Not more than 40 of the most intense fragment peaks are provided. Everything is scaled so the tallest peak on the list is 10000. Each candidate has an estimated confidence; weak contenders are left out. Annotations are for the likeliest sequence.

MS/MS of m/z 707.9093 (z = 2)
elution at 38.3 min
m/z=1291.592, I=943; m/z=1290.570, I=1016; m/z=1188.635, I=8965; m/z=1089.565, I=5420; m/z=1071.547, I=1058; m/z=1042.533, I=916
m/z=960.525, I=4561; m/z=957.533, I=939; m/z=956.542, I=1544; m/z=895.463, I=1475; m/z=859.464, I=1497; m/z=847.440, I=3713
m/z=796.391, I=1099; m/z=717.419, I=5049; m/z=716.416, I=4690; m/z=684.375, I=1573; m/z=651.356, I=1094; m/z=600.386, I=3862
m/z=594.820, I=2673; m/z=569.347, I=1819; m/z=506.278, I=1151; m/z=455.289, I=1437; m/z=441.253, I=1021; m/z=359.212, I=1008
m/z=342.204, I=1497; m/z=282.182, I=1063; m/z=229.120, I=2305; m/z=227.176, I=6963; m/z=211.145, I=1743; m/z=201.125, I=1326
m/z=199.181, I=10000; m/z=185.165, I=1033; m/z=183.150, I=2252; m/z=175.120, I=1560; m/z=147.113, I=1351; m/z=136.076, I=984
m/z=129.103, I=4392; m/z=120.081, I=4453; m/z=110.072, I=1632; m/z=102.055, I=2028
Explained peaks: [(147.113, "y1"), (441.253, "y3"), (569.347, "y4"), (684.375, "y5"), (847.440, "y6"), (960.525, "y7"), (1089.565, "y8"), (1188.635, "y9"), (594.820, "y9(2+)"), (227.176, "b2"), (455.289, "b4"), (129.103, "y1-18"), (1071.547, "y8-18"), (956.542, "b8-18"), (957.533, "b8-17"), (199.181, "a2"), (201.125, "int. VE-28"), (229.120, "int. VE"), (342.204, "int. IVE"), (102.055, "imm. E"), (120.081, "imm. F"), (136.076, "imm. Y")]
Best candidate: IIVELYDKFFK - confident
Molecular formula: C71H107N13O17
Calculated monoisotopic mass: 1413.7908 Da
Mass error: +9.4 ppm
Source protein: Adenine specific DNA methyltransferase, putative (DVU_2175, Q72A22)
Location: 826-836
Species: Nitratidesulfovibrio vulgaris
Measured neutral mass: 1413.804 Da
Residues whose order the peaks leave open: none

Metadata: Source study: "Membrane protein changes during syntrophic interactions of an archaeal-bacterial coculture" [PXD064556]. Species listed for the study: Nitratidesulfovibrio vulgaris str. Hildenborough and Methanococcus maripaludis S2. The sample: material: whole cells; medium: CCMA medium, anaerobic, 37 °C; time: stationary phase. Protease used: trypsin. Precursors were fragmented using HCD; instrument: Orbitrap Exploris 480.